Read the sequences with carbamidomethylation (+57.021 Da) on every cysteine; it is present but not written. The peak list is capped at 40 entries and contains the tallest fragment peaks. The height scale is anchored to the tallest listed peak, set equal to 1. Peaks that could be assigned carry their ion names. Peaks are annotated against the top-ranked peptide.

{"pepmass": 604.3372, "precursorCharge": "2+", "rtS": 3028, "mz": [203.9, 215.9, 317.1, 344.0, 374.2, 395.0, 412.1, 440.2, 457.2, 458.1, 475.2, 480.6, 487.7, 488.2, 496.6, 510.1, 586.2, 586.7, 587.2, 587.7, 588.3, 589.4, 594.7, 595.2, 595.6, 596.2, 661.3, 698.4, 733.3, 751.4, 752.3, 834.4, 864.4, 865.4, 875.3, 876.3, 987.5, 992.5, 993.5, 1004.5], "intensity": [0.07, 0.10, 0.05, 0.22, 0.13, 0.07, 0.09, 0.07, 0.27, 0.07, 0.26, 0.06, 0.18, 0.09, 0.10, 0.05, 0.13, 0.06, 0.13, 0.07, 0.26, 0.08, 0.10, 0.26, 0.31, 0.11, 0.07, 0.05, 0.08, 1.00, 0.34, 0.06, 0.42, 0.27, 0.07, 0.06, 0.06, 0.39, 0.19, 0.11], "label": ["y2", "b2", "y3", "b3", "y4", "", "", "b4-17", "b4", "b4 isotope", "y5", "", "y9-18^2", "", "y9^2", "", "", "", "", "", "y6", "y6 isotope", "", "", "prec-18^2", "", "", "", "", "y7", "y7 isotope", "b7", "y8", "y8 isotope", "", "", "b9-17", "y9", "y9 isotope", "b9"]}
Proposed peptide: TNQIYLTGLGK
Confidence: 0.99
PTMs: none | Mass error: -0.8 ppm | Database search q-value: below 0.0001 | Measured neutral mass: 1206.660 Da | Residues the ladder does not order: T1-N2, G10-K11

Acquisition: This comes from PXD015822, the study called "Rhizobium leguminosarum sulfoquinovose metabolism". Species sampled: Rhizobium cf. leguminosarum. Whole-cell lysates in SDS buffer, acetone precipitation, urea/thiourea resuspension, TCEP reduction, chloroacetamide alkylation, overnight trypsin digestion, C18 StageTip cleanup; label-free DDA on LTQ Orbitrap Elite. Recorded for this sample: material: whole cell lysate; treatment: sulfoquinovose. The peptides result from digestion with trypsin. Run on LTQ Orbitrap Elite, fragmented with CID. Fragment masses are of low resolution, good to about 0.5 m/z.